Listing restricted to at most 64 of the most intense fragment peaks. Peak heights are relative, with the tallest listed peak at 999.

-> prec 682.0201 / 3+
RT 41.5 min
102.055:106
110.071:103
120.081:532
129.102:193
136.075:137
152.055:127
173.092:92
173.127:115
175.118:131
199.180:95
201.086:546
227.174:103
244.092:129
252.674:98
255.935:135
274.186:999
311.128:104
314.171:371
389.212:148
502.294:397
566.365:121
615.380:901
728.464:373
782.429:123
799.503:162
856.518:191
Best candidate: AELAWQM[Oxidation]VNEGALLIDVR (confidence 98%)
Mods: oxidation on M7
Molecular formula: C90H146N24O28S
Calculated mass: 2043.0459 Da
Cleavages seen: 10 of 17
Source protein: Phage shock protein E (VC_A0100, Q9KN65)
Order not shown by the fragments: A1-E2, A4-E10
Annotated peaks:
ion	m/z
imm. E	102.055
a2	173.092
y1	175.118
LL-CO internal	199.180
b2	201.086
LL internal	227.174
NE internal	244.092
y2	274.186
b3	314.171
y3	389.212
y4	502.294
y5	615.380
y6	728.464
y7	799.503
y8	856.518

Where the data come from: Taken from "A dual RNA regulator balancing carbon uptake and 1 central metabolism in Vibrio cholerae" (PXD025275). The specimen is from Vibrio cholerae O1 biovar El Tor str. N16961. Experimental condition: material: cell lysate immunoprecipitate; genotype: wild type with empty vector control; treatment: anti-FLAG pull-down; medium: LB; time: mid-log phase. Peptides were generated by digestion with trypsin. MS instrument: Q Exactive Plus | fragmentation: HCD.